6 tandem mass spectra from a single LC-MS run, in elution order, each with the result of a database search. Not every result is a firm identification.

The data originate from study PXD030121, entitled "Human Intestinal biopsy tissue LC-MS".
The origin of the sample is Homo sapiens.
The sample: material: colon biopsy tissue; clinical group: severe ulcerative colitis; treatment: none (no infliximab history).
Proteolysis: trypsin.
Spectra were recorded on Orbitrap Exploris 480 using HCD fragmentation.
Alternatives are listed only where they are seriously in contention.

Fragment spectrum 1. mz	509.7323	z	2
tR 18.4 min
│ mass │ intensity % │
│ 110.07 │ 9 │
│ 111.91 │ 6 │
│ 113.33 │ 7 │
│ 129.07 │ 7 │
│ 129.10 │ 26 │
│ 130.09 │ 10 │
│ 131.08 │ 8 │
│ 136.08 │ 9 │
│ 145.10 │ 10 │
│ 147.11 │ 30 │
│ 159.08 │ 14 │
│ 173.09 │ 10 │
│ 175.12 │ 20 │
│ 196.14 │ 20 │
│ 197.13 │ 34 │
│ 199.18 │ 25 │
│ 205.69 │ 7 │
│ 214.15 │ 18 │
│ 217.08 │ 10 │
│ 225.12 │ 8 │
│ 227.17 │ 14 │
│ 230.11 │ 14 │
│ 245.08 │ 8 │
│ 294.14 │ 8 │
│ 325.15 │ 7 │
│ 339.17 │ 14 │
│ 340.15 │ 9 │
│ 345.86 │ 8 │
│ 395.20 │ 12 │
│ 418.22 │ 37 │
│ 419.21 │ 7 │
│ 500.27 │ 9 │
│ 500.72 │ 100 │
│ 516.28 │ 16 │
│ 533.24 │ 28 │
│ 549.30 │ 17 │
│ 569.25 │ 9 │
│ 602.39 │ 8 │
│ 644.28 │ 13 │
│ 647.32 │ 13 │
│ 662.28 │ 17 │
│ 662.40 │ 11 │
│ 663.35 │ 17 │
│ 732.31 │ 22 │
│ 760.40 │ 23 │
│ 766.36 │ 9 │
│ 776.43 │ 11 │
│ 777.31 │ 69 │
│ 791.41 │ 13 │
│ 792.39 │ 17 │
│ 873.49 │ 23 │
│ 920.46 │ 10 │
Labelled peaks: none
Proposed peptide: unassigned

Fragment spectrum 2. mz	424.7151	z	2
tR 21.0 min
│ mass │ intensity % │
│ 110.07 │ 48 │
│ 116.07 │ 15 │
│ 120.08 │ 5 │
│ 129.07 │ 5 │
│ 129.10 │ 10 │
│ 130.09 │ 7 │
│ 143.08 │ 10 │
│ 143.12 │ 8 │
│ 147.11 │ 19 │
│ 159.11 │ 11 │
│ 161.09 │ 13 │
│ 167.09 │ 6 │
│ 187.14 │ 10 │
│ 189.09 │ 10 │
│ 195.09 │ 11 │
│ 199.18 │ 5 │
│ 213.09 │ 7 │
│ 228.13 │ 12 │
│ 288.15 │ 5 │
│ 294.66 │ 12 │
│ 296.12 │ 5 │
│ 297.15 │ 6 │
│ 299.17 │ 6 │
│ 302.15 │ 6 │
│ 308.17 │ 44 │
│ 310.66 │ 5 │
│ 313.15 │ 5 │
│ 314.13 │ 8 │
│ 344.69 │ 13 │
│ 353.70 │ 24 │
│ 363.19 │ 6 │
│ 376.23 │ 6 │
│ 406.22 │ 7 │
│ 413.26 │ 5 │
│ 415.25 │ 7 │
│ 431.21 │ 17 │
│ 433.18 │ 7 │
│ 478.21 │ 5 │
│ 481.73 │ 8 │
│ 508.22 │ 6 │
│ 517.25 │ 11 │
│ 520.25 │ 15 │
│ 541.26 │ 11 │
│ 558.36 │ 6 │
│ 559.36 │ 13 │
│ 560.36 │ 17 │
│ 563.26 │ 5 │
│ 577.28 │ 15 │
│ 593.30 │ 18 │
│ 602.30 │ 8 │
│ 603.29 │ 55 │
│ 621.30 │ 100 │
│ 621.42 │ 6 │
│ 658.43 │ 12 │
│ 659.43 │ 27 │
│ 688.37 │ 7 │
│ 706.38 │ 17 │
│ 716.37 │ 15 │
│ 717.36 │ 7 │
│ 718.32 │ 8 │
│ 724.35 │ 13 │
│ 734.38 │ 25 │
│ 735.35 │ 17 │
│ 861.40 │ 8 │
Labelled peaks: none
Proposed peptide: not identified

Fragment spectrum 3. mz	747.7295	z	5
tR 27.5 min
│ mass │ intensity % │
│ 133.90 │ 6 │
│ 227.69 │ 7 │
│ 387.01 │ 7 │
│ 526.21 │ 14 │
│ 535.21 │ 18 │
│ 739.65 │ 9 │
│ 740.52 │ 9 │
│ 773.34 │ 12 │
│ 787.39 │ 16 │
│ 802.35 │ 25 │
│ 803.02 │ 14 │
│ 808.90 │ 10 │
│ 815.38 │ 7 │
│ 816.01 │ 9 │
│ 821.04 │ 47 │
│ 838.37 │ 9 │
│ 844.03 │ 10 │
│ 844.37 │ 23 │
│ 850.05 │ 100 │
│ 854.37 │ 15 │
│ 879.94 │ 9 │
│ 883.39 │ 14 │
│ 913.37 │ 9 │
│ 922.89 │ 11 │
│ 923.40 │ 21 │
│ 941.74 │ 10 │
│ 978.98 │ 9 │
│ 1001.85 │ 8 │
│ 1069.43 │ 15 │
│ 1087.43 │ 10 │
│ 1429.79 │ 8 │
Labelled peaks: none
Proposed peptide: unassigned

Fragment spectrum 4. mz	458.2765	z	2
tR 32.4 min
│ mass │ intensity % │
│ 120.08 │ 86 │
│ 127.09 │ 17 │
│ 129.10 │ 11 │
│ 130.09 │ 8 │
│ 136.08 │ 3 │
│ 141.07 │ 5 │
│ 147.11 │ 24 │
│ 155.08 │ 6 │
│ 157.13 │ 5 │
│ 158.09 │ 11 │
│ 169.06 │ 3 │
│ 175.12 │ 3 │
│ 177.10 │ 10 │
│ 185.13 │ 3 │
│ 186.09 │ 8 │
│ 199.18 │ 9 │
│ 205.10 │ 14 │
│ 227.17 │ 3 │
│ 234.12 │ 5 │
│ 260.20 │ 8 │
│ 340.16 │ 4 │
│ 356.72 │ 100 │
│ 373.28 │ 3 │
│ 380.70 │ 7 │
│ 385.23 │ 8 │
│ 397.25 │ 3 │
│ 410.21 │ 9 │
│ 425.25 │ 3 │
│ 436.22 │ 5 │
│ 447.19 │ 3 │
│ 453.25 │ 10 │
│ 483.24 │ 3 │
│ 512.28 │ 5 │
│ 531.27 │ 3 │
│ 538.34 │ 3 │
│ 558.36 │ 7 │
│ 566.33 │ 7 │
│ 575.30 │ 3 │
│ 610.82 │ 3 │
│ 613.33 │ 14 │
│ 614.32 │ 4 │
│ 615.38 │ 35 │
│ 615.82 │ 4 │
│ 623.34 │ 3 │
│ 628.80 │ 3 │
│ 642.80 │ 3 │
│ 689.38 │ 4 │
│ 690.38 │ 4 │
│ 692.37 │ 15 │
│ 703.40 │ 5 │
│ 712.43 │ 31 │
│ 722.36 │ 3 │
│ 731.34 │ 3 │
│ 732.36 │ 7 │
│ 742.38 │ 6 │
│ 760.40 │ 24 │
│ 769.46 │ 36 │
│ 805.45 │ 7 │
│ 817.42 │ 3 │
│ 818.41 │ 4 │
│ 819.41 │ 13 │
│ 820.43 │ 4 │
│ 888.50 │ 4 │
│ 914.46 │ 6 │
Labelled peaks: none
Proposed peptide: none found

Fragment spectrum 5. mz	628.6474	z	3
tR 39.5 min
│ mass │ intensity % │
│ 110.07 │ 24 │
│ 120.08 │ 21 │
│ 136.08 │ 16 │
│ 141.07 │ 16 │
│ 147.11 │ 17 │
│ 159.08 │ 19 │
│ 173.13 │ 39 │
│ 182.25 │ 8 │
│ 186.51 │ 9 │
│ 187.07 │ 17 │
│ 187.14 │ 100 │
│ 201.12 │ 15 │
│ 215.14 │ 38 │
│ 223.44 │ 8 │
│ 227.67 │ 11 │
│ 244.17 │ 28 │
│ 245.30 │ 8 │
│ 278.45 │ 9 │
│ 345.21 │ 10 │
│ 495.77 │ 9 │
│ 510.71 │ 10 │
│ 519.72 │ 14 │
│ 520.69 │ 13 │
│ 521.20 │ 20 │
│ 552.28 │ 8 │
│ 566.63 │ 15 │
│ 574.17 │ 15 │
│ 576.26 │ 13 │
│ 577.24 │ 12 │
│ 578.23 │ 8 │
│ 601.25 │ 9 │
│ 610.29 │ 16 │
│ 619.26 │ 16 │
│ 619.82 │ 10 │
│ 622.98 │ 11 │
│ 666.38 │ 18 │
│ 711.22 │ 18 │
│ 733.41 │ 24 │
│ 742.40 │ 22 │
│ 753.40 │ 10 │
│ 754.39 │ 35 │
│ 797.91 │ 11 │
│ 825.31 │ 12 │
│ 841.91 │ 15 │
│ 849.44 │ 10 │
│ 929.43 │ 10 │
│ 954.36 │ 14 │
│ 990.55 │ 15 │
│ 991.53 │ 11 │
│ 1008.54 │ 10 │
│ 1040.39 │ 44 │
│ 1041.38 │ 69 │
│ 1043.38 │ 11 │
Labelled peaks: none
Proposed peptide: no peptide assigned

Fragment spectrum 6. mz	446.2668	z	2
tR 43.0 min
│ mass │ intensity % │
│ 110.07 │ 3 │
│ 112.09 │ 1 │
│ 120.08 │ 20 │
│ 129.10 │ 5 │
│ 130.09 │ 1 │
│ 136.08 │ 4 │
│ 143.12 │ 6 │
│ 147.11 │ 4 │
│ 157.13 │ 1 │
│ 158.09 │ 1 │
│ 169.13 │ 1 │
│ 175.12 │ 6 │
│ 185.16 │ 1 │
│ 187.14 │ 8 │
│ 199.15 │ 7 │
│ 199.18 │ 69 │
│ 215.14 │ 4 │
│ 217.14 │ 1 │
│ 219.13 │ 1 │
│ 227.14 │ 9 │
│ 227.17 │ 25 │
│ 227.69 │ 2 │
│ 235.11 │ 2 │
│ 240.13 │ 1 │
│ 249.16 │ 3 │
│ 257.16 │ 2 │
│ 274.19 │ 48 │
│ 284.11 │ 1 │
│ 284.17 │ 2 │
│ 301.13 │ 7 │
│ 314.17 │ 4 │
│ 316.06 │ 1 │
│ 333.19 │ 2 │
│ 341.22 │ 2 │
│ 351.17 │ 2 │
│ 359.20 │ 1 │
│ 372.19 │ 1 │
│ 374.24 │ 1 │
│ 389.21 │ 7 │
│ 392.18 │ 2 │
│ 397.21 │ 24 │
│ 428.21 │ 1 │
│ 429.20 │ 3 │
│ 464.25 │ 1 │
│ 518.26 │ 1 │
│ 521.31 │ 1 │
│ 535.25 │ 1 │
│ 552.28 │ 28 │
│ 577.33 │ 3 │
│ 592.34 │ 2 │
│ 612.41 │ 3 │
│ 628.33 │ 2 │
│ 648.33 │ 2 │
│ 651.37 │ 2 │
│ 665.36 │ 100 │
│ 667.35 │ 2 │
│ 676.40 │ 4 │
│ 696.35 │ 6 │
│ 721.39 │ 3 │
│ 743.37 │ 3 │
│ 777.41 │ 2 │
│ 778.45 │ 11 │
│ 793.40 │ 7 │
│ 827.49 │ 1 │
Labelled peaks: none
Proposed peptide: no reliable match